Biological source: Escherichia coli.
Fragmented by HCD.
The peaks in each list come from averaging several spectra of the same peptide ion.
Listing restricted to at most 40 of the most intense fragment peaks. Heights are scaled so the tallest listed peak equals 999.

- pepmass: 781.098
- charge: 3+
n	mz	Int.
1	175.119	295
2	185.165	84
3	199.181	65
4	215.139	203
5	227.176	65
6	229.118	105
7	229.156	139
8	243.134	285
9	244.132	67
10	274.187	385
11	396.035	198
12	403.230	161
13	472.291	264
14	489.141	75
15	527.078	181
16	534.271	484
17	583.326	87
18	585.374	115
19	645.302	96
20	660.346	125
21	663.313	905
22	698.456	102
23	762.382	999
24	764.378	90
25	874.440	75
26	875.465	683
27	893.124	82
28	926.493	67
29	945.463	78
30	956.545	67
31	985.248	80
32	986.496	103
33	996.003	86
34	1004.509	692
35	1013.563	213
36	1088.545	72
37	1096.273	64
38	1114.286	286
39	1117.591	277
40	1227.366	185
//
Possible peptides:
  WLSGPEFTIAILGEEILPSIR - 90%
Elemental formula: C110H173N25O31 | Calculated mass: 2340.2729 Da | Matched intensity: 12% | Backbone bonds with an ion: 6 of 20 | Order not fixed by the main ion series: W1-L12, P18-I20
Explained peaks: [(175.119, "y1"), (472.291, "y4"), (1013.563, "y9"), (585.374, "y5"), (698.456, "y6"), (956.545, "y8")]